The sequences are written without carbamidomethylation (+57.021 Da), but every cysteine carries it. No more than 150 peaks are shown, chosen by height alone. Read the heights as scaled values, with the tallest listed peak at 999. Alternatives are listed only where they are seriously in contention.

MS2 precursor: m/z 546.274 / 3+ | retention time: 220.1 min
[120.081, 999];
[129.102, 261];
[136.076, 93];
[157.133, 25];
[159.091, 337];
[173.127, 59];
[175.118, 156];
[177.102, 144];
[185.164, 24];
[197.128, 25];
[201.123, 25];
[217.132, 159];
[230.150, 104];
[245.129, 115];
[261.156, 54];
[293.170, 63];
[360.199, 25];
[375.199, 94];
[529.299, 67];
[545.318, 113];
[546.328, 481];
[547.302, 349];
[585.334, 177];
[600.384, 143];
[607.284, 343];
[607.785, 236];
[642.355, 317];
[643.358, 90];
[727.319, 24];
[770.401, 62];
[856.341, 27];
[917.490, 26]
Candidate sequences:
1. GFWETVFQGPIAER, 90%
Modified residues: none
Elemental formula: C77H109N19O21
Calculated monoisotopic mass: 1635.8045 Da
Matched intensity: 48%
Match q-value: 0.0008
Neutral mass: 1635.800 Da
Peak assignments: imm(F) at 120.08, imm(W) at 159.09, int(TV-CO) at 173.13, y1+ at 175.12, a2+ at 177.10, int(TV) at 201.12, y5++ at 293.17, y3+ at 375.20, y5+ at 585.33, y6+ at 642.36, y6+ iso1 at 643.36, y8+ at 917.49

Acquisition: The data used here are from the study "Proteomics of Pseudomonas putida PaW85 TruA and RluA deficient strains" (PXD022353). The sample originates from Pseudomonas putida KT2440. Sample conditions: strain: PaW85 (KT2440 isogenic); material: whole cells; genotype: truA deletion; medium: M9 glucose + casamino acids; time: mid-log phase. Proteins were digested with trypsin. The experiment used LTQ Orbitrap XL as its mass spectrometer.